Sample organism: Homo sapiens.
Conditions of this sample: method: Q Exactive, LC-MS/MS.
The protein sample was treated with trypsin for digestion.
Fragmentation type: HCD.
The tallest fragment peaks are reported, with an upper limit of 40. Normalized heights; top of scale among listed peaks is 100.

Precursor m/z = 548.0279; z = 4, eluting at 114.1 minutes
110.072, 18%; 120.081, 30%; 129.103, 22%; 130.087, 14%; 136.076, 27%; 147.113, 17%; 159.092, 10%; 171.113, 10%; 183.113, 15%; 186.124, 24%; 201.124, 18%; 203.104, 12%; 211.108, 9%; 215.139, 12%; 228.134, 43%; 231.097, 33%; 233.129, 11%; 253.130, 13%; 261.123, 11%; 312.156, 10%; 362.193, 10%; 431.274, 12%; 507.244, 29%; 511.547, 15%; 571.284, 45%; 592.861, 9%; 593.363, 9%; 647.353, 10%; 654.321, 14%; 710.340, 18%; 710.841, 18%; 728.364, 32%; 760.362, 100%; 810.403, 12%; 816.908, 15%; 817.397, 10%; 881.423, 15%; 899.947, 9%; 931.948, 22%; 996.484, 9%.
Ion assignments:
ion	m/z
y_1 +K	147.113
y_10 2+	654.321
y_12 2+ +PD	760.362
y_12 3+	507.244
y_13 2+ +I	816.908
y_14 2+ +E	881.423
y_15 2+ +T	931.948
b_2 +IN	228.134
y_1-H2O	129.103
y_1-NH3	130.087
y_12-CH4SO 2+	728.364
y_15-CH4SO 2+	899.947
b_2-NH3	211.108
ID: INVTEIPDTLREDQM[+15.9949]RDK (very likely, 90%)
Modifications: oxidation on M15
Monoisotopic mass: 2188.0794 Da
Mass error: +1.4 ppm
Bond coverage: 7 of 17
Protein match: N-myc-interactor (NMI, Q13287)
Precursor neutral mass: 2188.082 Da